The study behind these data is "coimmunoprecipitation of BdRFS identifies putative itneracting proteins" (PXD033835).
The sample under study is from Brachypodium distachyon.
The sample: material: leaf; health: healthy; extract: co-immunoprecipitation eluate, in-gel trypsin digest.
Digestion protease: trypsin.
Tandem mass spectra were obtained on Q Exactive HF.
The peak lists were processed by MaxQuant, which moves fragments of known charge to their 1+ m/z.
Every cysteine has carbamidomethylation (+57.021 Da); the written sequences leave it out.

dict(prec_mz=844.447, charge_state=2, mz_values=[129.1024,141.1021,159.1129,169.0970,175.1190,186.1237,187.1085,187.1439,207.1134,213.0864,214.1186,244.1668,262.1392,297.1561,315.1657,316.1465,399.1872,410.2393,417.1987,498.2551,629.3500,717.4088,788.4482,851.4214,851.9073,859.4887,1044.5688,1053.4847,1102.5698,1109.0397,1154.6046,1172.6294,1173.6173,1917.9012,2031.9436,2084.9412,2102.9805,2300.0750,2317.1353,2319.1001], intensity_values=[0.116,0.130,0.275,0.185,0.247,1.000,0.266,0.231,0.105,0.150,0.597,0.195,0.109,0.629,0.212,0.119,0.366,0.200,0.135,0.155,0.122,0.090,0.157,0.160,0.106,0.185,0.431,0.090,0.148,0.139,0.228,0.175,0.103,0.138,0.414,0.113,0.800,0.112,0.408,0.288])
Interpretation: SVETVQGQAATGALLDK
ID confidence: confident, 99%
Chemical formula: C71H122N20O27; Calculated monoisotopic mass: 1686.8788 Da; Cleavages seen: 9 of 16; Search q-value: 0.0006; Taxon: Brachypodium distachyon; Peptide ends: one end was not made by the enzyme; Order not shown by the fragments: S1-V2, G7-Q8, T11-L15, D16-K17
Assignments: y1-18 129.1024, a2 159.1129, b2-18 169.0970, b2 187.1085, y2 262.1392, b3 316.1465, b4-18 399.1872, b4 417.1987, b5-18 498.2551, y7 717.4088, y8 788.4482, y9 859.4887, y11 1044.5688, y12-18 1154.6046, y12 1172.6294